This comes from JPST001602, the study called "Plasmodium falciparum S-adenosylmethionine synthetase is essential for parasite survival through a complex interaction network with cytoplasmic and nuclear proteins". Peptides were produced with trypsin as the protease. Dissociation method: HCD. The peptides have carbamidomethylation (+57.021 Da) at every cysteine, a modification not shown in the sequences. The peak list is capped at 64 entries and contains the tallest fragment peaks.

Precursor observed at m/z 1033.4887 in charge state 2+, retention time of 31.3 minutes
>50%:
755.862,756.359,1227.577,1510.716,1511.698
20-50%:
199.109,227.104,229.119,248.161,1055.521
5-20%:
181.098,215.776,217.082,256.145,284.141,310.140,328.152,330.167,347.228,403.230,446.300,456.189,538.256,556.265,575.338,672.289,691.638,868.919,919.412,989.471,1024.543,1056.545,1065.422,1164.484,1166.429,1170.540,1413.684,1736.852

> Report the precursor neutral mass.
2064.963 Da; that is (m/z − 1.00728) times 2.

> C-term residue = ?
Lysine [K].

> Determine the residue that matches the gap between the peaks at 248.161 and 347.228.
The two peaks differ by 99.067; this matches valine (V), residue mass 99.068.

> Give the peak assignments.
756.359 = y13^2+i | 1510.716 = y13 | 755.862 = y13^2 | 1227.577 = y11 | 227.104 = int PE | 199.109 = int TP | 248.161 = y2 | 229.119 = b2 | 1055.521 = y9 | 256.145 = int PW-CO | 868.919 = y15^2 | 328.152 = int TPE | 456.189 = int PWGD | 347.228 = y3 | 330.167 = b3 | 284.141 = int PW | 919.412 = y16^2 | 181.098 = int TP-H2O | 575.338 = y5 | 556.265 = b5 | 538.256 = b5-H2O | 1170.540 = y10 | 310.140 = int TPE-H2O | 446.300 = y4 | 217.082 = int DT

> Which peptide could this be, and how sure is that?
LDTPEPWGDSETYEVVTK (99%)